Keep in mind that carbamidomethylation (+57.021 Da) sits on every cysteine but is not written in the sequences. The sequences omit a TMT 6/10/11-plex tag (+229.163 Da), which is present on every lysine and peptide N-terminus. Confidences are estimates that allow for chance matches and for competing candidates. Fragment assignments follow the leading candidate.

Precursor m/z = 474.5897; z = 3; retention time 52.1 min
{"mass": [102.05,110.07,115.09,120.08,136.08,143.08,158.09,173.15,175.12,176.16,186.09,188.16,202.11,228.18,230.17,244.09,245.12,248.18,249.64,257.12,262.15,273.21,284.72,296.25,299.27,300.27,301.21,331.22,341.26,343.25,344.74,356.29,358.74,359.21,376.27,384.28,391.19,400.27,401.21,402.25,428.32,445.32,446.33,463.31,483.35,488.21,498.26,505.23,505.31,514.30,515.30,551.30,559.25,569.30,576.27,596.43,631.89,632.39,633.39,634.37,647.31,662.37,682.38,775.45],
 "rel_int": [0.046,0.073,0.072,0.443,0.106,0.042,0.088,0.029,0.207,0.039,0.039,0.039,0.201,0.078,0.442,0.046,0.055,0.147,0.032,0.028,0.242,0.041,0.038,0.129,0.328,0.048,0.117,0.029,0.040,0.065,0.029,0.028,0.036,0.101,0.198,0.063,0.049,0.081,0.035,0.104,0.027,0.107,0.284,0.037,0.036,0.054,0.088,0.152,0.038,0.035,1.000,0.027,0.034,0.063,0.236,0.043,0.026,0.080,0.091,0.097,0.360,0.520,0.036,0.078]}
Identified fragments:
102.05	imm(E)
115.09	int. AA-CO
120.08	imm(F)
143.08	int. AA
158.09	y1-NH3
175.12	y1
186.09	int. AN
230.17	cleaved tag
244.09	int. NE
245.12	y2-NH3
257.12	int. AAN
262.15	y2
273.21	a1
301.21	b1
391.19	y3
400.27	b2
488.21	y4-NH3
505.23	y4
515.30	b3
559.25	y5-NH3
576.27	y5
634.37	a4
647.31	y6
662.37	b4
775.45	b5
Call: AVDFLAANESR
Probability: 0.99
PTMs: only the fixed ones; Mass error: -2.9 ppm; Share of listed intensity explained: 60%; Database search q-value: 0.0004; From protein: Inner nuclear membrane protein Man1 (Lemd3, Q9WU40); Protein positions: 729-739; Precursor neutral mass: 1420.747 Da; Order not fixed by the main ion series: none

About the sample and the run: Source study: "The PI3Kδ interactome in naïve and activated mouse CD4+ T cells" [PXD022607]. The material is from Mus musculus. Sample details: material: CD4+ T cell blasts; extract: streptavidin affinity purification; mixed: p110δ-AviTag vs control pull-down, unstimulated vs TCR-stimulated. Digestion: trypsin. These are HCD spectra acquired on Q Exactive Plus.